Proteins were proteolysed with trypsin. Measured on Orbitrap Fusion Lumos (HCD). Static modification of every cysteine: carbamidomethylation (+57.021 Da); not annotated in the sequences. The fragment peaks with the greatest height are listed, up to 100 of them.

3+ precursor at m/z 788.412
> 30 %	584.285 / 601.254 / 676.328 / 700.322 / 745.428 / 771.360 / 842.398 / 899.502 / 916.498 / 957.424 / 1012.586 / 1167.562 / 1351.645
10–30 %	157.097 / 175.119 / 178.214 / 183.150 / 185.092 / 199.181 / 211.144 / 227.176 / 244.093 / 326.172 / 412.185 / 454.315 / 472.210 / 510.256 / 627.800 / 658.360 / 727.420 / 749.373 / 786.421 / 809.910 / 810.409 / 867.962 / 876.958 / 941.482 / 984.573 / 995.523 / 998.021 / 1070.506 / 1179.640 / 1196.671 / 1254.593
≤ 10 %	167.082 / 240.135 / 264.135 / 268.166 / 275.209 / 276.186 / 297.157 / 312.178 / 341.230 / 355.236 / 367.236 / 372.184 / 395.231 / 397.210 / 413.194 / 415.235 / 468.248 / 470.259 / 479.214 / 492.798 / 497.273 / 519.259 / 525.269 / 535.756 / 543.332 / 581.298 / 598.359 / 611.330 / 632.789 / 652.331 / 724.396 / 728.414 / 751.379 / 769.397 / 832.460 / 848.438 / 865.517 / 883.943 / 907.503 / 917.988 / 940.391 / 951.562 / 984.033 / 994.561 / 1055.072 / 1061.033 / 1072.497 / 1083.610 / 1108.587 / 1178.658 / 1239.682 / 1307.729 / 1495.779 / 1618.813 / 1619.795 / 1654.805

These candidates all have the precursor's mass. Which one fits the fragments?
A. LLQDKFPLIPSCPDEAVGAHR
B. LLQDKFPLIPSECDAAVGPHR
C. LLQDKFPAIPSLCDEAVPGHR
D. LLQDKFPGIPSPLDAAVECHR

D, peptide LLQDKFPGIPSPLDAAVECHR. Compare the matched b and y ions: 9 for A, 9 for B, 10 for C and 28 for D.

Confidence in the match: 99%
Fragment matches: 157.097: internal-PS-CO, 167.082: internal-PS-H2O, 175.119: y1+, 183.150: internal-IP-CO, 185.092: internal-PS, 199.181: a2+, 211.144: internal-IP, 227.176: b2+, 244.093: internal-QD, 268.166: internal-PGI, 312.178: y2+, 326.172: internal-PLD, 355.236: b3+, 395.231: internal-IPSP, 397.210: internal-PLDA, 415.235: internal-FPGI, 468.248: internal-PLDAA, 470.259: b4+, 472.210: y3+, 479.214: y8++, 510.256: internal-PSPLD, 519.259: internal-QDKF, 535.756: y9++, 581.298: internal-PSPLDA, 584.285: y10++, 598.359: b5+, 601.254: y4+, 627.800: y11++, 676.328: y12++, 700.322: y5+, 727.420: b6-H2O+, 745.428: b6+, 771.360: y6+, 809.910: y15++, 810.409: y15++ M+1, 832.460: b16++, 842.398: y7+, 899.502: b8+, 940.391: y8-NH3+, 957.424: y8+, 1012.586: b9+, 1070.506: y9+, 1167.562: y10+, 1178.658: b11-H2O+, 1179.640: b11-NH3+, 1196.671: b11+, 1254.593: y11+, 1351.645: y12+, 1618.813: y15+